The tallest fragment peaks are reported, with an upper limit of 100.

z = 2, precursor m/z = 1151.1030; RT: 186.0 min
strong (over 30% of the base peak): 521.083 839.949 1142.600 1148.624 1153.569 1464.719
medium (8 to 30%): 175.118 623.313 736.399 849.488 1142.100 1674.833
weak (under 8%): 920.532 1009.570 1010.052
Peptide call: VIHSADLIALDGVEEGGFFRR
Estimated confidence: probable
Elemental formula: C103H161N29O31 | Cleavages seen: 6 of 20 | From protein: serine-type D-Ala-D-Ala carboxypeptidase (dacA, Q88DM2) | Residues: 352-372 | Species: Pseudomonas putida | Order not fixed by the main ion series: V1-D6, L10-D11, G12-R20
Fragment assignments: 175.118 is y1+, 623.313 is b6+, 736.399 is b7+, 839.949 is y15++, 849.488 is b8+, 920.532 is b9+, 1142.100 is parent-H2O++, 1142.600 is parent-NH3++, 1148.624 is b11+, 1153.569 is y10+

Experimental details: The sample was sourced from Pseudomonas putida KT2440. Sample conditions: strain: PaW85 (KT2440 isogenic); material: whole cells; genotype: rluA deletion; medium: M9 glucose + casamino acids; time: mid-log phase. The protease here was trypsin. The mass spectrometer was LTQ Orbitrap XL.